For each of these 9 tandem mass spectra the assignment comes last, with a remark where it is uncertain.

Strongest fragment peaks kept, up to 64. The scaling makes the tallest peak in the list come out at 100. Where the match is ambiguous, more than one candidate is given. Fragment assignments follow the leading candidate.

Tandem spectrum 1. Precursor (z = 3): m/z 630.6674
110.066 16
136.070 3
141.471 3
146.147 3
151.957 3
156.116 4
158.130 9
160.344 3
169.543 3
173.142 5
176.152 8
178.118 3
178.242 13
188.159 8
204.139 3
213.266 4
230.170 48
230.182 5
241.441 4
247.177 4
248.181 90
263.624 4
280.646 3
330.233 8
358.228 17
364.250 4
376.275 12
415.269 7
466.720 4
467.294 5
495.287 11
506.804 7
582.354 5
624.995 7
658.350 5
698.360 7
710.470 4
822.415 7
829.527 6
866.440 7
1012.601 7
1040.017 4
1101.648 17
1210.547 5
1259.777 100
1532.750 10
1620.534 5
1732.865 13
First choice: no reliable match
Neutral mass: 1888.980 Da

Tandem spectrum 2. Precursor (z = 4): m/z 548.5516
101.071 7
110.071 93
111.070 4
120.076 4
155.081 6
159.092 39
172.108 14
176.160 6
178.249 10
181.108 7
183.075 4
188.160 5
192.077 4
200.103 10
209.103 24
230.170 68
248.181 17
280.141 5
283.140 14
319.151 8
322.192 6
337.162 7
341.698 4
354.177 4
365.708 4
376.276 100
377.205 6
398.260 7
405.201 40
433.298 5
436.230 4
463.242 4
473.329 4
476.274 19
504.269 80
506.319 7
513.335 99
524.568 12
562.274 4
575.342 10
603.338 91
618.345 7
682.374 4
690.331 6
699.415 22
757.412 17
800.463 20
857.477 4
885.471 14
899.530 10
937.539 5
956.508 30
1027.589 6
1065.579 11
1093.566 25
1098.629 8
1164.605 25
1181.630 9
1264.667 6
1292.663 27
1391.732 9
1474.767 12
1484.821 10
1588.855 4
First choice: no peptide assigned
Neutral mass: 2190.177 Da

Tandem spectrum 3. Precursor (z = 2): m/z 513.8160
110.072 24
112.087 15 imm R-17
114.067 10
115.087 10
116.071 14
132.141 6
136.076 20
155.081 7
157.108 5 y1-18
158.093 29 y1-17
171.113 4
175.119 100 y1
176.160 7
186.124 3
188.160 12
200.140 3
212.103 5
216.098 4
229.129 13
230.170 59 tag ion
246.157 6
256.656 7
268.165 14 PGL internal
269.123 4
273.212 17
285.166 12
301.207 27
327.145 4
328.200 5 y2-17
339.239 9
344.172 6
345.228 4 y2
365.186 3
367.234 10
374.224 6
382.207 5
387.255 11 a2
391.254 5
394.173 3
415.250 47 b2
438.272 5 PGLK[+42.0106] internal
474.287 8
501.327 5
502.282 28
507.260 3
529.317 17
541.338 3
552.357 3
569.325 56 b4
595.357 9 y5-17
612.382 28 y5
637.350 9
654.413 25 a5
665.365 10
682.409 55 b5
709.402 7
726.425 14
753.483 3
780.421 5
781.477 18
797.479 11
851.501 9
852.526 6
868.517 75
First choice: [+229.1629]-GQPGLK[+42.0106]R 50%
Neutral mass: 1025.617 Da

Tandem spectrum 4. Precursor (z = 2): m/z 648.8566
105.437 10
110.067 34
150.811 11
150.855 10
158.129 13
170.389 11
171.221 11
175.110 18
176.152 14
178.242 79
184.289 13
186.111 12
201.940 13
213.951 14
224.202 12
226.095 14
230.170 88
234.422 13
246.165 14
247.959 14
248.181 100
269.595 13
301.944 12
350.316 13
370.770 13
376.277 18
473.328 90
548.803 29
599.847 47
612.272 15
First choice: no confident match
Neutral mass: 1295.699 Da

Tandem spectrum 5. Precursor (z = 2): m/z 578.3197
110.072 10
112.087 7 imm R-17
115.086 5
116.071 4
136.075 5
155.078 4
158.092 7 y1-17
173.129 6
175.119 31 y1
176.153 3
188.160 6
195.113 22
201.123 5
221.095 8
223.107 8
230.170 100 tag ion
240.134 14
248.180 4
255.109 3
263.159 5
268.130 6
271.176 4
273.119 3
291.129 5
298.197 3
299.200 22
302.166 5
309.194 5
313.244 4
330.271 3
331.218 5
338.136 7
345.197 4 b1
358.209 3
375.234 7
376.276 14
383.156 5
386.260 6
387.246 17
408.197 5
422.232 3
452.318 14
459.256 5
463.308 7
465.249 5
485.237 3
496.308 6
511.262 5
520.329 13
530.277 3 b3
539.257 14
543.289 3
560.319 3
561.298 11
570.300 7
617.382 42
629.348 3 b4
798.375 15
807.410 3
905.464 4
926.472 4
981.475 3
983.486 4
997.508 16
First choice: [+229.1629]-DGQVPPASR 40%
Neutral mass: 1154.625 Da

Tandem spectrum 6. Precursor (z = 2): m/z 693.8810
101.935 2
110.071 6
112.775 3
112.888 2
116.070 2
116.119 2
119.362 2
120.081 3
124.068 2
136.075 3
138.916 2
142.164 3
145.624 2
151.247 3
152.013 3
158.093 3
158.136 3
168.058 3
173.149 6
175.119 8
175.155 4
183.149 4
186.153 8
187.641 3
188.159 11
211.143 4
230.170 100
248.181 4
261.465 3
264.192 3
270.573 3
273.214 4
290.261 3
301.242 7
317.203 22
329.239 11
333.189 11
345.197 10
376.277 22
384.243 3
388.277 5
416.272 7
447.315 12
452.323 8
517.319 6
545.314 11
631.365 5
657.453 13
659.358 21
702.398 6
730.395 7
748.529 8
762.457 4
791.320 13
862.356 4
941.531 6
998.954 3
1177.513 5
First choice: no peptide assigned
Neutral mass: 1385.747 Da

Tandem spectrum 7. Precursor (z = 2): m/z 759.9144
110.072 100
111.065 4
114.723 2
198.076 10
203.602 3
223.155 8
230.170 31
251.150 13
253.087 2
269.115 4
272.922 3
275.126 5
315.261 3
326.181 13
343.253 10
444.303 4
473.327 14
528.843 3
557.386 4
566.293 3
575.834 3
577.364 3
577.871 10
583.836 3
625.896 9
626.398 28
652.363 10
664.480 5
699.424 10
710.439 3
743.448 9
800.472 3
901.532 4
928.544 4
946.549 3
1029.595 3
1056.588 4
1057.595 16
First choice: not identified
Neutral mass: 1517.814 Da

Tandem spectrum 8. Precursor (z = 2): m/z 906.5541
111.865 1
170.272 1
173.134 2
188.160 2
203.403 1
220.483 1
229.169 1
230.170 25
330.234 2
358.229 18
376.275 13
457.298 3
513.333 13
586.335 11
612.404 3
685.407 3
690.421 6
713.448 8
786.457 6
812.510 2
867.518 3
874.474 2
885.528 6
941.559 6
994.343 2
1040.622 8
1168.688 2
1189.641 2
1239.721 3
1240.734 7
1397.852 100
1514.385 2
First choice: no peptide assigned
Neutral mass: 1811.094 Da

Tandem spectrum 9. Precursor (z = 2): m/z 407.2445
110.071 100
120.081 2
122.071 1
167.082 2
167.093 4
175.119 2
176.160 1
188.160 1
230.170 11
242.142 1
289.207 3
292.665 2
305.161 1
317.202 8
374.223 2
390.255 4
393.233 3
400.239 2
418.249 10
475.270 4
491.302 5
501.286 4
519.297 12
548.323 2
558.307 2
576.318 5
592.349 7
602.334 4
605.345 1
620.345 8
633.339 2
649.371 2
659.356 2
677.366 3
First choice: unknown
Neutral mass: 812.474 Da

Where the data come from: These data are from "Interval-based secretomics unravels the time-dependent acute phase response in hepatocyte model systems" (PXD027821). Biological source: Homo sapiens. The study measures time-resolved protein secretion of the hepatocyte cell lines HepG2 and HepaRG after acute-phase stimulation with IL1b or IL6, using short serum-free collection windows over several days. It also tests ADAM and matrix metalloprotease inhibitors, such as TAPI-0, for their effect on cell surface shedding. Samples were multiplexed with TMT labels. The peptides come from proteins digested with trypsin. Data acquired on Q Exactive.